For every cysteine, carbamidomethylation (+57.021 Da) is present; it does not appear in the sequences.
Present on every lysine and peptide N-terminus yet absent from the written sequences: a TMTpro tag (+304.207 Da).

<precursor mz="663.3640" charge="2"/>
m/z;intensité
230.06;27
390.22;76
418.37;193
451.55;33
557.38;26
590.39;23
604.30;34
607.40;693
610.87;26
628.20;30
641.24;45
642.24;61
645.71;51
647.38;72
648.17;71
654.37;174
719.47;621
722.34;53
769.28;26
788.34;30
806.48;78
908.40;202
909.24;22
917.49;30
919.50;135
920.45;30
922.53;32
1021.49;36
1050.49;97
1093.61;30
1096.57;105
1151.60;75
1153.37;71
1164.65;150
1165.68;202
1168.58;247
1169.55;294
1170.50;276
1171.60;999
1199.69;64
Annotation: 607.40 y5; 722.34 y6 +D; 908.40 y7 +W; 418.37 b1 +L; 604.30 b2 +W; 719.47 b3 +D; 806.48 b4 +S; 919.50 b5 +I; 1050.49 b6 +M; 1151.60 b7 +T; 590.39 y5-NH3; 788.34 b4-H2O; 654.37 p-H2O++; 909.24 y7 M+1; 920.45 b5 M+1
Putative IDs:
- LWDSIMTR [near certain, 99%]
Mods: only the fixed ones; Elemental formula: C53[13C]7H97N13[15N]2O16S; Bond coverage: 7 of 7; Protein match: Spliceosome associated factor 3, U4/U6 recycling protein (Sart3, Q9JLI8); Taxon: Mus musculus; Neutral mass: 1324.713 Da; Specificity: one end was not made by the enzyme; Order taken from the database: none

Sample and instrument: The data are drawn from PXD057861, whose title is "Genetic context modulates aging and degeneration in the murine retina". Organism: Mus musculus. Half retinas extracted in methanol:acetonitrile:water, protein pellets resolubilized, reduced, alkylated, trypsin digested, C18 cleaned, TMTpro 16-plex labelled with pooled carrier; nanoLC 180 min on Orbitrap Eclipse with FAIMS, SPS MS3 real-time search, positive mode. Sample conditions: material: retina; mixed conditions: nine mouse strains at 4, 12 and 18 months, both sexes, plus pooled carrier channel. Digestion enzyme: trypsin. MS2 spectra: CID, acquired on Orbitrap Eclipse. Fragments were measured at unit resolution, so match them within 0.5 m/z.